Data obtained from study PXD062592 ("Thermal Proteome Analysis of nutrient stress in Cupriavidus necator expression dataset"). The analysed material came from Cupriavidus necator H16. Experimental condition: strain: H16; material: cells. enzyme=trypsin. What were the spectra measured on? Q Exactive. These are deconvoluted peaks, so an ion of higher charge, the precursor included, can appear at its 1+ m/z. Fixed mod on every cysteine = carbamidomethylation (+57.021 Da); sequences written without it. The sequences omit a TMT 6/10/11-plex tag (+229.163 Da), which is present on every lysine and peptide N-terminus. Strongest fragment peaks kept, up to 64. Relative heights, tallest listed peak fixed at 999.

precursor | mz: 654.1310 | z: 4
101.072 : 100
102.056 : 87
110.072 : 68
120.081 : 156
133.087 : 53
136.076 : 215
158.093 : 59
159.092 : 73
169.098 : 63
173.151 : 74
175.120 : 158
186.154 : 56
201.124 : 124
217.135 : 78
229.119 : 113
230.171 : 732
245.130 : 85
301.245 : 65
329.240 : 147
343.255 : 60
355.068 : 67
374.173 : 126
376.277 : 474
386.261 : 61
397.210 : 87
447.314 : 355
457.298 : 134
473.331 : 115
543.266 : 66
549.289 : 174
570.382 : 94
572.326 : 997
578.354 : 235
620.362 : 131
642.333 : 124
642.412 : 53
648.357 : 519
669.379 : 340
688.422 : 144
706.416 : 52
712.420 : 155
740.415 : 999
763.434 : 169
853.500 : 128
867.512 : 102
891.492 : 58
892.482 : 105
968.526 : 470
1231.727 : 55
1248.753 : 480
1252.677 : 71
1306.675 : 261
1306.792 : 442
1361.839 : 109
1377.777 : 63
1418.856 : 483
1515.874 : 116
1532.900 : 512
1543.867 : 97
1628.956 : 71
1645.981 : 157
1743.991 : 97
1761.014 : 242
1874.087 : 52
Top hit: VQDPAIDLNGIKQGQMAK
Estimated confidence: very strong
Molecular formula: C106[13C]12H200N27[15N]3O33S
Intensity explained: 68%
Backbone bonds with an ion: 17 of 17
Source protein: DUF5666 domain-containing protein (H16_A0496, Q0KEC5)
Position in protein: 160-177
Taxon: Cupriavidus necator
Ion assignments:
imm(Q): 101.072
internal PA: 169.098
internal ID-CO: 201.124
internal ID: 229.119
intact tag: 230.171
a1: 301.245
b1: 329.240
y1: 376.277
internal DPAI: 397.210
y2: 447.314
b2: 457.298
b3: 572.326
y3: 578.354
internal NGIK: 642.412
b4: 669.379
y4: 706.416
a5: 712.420
b5: 740.415
y5: 763.434
b6: 853.500
y6: 891.492
b7: 968.526
y7-NH3: 1231.727
y7: 1248.753
b10: 1252.677
y8: 1361.839
y9: 1418.856
y10-NH3: 1515.874
y10: 1532.900
y11-NH3: 1628.956
y11: 1645.981
y12-NH3: 1743.991
y12: 1761.014
y13: 1874.087